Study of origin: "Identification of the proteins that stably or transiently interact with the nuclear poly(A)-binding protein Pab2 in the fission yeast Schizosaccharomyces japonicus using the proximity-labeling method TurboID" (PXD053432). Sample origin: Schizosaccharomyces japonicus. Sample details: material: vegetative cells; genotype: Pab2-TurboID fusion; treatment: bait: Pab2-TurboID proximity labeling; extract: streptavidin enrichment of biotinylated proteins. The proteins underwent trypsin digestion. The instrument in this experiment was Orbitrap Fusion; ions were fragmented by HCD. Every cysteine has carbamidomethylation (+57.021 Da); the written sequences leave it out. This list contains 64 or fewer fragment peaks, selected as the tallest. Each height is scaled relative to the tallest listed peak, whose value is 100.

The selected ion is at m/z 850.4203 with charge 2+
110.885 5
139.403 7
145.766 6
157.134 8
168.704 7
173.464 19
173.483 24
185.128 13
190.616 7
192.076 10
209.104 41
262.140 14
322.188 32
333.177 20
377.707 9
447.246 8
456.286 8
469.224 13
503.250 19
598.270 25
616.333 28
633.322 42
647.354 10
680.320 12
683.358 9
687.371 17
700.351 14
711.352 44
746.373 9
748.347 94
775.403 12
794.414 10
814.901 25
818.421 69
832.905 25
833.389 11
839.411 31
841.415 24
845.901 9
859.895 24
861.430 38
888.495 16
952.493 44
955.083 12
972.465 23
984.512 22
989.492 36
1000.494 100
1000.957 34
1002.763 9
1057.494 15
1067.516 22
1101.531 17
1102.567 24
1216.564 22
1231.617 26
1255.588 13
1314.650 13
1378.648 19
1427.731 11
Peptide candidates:
1. AHLM(+15.99)EIQIN(+0.98)GGSVADK | 0.99
Modified residues: oxidation on M4 and deamidation on N9; Molecular formula: C71H118N20O26S; Matched intensity: 60%; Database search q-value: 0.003; Observed mass: 1698.826 Da
Ions assigned:
110.885 5 none
139.403 7 none
145.766 6 none
157.134 8 none
168.704 7 none
173.464 19 none
173.483 24 none
185.128 13 none
190.616 7 none
192.076 10 none
209.104 41 b2
262.140 14 y2
322.188 32 b3
333.177 20 y3
377.707 9 none
447.246 8 none
456.286 8 none
469.224 13 b4
503.250 19 internal LM(+15.99)EI
598.270 25 b5
616.333 28 none
633.322 42 y7
647.354 10 b6-64
680.320 12 none
683.358 9 a6
687.371 17 none
700.351 14 none
711.352 44 b6
746.373 9 y14^2
748.347 94 y8
775.403 12 none
794.414 10 none
814.901 25 y15^2
818.421 69 parent-64^2
832.905 25 none
833.389 11 none
839.411 31 b7
841.415 24 parent-18^2
845.901 9 none
859.895 24 none
861.430 38 y9
888.495 16 b8-64
952.493 44 b8
955.083 12 none
972.465 23 y10-17
984.512 22 none
989.492 36 y10
1000.494 100 none
1000.957 34 none
1002.763 9 none
1057.494 15 none
1067.516 22 b9
1101.531 17 none
1102.567 24 y11
1216.564 22 none
1231.617 26 y12
1255.588 13 none
1314.650 13 y13-64
1378.648 19 y13
1427.731 11 y14-64